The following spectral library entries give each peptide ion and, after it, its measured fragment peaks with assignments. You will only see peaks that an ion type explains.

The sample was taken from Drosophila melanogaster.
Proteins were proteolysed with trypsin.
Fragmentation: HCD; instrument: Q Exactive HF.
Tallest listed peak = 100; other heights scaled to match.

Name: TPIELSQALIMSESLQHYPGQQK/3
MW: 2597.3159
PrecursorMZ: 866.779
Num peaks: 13
199.108 17 b2
287.136 10 int SQA
312.192 16 b3
340.188 13 int PIE
400.220 17 int LSQA
441.235 38 b4
554.315 13 b5
557.305 100 y5
840.447 11 b8
1023.003 12 y18^2
1144.081 9 y20^2
1401.677 14 y12
1532.715 29 y13
P(correct): 0.99

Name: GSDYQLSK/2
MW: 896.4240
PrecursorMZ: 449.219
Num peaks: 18
84.045 9 imm Q-17
84.082 55 imm K-17
86.097 40 imm L/I
88.040 6 imm D
101.072 9 imm Q
117.066 18 a2
127.050 7 b2-18
129.103 85 y1-18
130.087 65 y1-17
136.076 22 imm Y
145.061 14 b2
147.113 100 y1
234.145 16 y2
242.077 8 b3-18
347.229 11 y3
458.262 6 y4-17
475.288 7 y4
638.351 9 y5
P(correct): 0.99

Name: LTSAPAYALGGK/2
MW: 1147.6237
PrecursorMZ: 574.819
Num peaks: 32
84.082 9 imm K-17
86.097 100 imm L/I
129.103 14 y1-18
130.086 7 y1-17
136.076 11 imm Y
141.103 10 int AP-28
147.113 15 y1
159.077 3 int SA
161.092 6 int TS-28
169.097 10 int AP
171.077 12 int TS-18
187.144 62 a2
189.087 7 int TS
197.129 22 b2-18
215.139 35 b2
240.135 5 int APA
261.156 16 y3
284.161 35 b3-18
332.162 11 int PAY
355.198 11 b4-18
374.240 26 y4
388.719 45 y8^2
403.198 21 int APAY
445.278 20 y5
458.745 3 y10-18^2
516.283 11 int PAYAL
608.343 23 y6
679.378 11 y7
776.431 96 y8
847.467 13 y9
934.499 45 y10
1035.541 12 y11
P(correct): 0.99

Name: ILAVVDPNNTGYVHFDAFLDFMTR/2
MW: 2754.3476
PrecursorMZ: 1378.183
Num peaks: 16
227.177 40 b2
298.213 100 b3
369.284 18 a4
397.279 21 b4
554.271 76 y4
1000.494 68 y8
1064.476 60 y18-17^2
1073.004 99 y18^2
1115.528 42 y9
1130.496 15 y19^2
1262.585 49 y10
1399.644 89 y11
1498.707 44 y12
1661.747 24 y13
1718.809 23 y14
2144.967 68 y18
P(correct): 0.99

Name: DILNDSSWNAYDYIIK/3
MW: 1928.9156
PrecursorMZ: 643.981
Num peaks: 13
136.076 32 imm Y
147.113 13 y1
159.092 41 imm W
187.145 8 y3^2
201.123 100 a2
229.119 32 b2
260.198 10 y2
279.095 9 int YD
392.185 9 int DYI
536.346 10 y4
651.368 16 y5
814.433 31 y6
885.472 12 y7
P(correct): 0.99